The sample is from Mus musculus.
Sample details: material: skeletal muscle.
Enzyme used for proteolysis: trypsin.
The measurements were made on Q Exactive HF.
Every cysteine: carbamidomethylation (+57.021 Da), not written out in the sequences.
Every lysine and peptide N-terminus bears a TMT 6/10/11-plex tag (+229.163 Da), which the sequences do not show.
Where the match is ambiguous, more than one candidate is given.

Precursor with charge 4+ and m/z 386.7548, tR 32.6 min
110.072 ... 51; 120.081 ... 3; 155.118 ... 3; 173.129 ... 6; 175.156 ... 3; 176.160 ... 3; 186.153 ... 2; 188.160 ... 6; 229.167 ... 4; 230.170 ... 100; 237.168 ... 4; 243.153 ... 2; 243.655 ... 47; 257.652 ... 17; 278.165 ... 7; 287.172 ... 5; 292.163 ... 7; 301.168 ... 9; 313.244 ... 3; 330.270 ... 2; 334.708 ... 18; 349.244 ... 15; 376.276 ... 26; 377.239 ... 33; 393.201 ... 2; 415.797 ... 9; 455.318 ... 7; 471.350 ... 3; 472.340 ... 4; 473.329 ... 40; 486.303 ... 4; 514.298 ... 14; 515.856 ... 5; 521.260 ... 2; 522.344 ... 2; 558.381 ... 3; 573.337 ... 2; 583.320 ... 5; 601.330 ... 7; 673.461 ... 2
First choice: FHSLKPK (confidence 0.99)
Mods: only the fixed ones | Calculated monoisotopic mass: 1542.9855 Da | Error: +3.0 ppm | Explained intensity: 75% | Cleavages seen: 6 of 6 | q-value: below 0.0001
Peak annotations:
110.072 ... 51 "H immonium"; 120.081 ... 3 "F immonium"; 155.118 ... 3 "?"; 173.129 ... 6 "?"; 175.156 ... 3 "?"; 176.160 ... 3 "?"; 186.153 ... 2 "?"; 188.160 ... 6 "?"; 229.167 ... 4 "?"; 230.170 ... 100 "whole tag"; 237.168 ... 4 "y(2)²⁺"; 243.153 ... 2 "?"; 243.655 ... 47 "?"; 257.652 ... 17 "b(2)²⁺"; 278.165 ... 7 "?"; 287.172 ... 5 "?"; 292.163 ... 7 "b(3)-H2O²⁺"; 301.168 ... 9 "b(3)²⁺"; 313.244 ... 3 "?"; 330.270 ... 2 "?"; 334.708 ... 18 "?"; 349.244 ... 15 "a(1)"; 376.276 ... 26 "y(1)"; 377.239 ... 33 "b(1)"; 393.201 ... 2 "?"; 415.797 ... 9 "y(3)²⁺"; 455.318 ... 7 "y(2)-H2O"; 471.350 ... 3 "internal LK"; 472.340 ... 4 "y(4)²⁺"; 473.329 ... 40 "y(2)"; 486.303 ... 4 "a(2)"; 514.298 ... 14 "b(2)"; 515.856 ... 5 "y(5)²⁺"; 521.260 ... 2 "?"; 522.344 ... 2 "?"; 558.381 ... 3 "internal SLK"; 573.337 ... 2 "a(3)"; 583.320 ... 5 "b(3)-H2O"; 601.330 ... 7 "b(3)"; 673.461 ... 2 "?"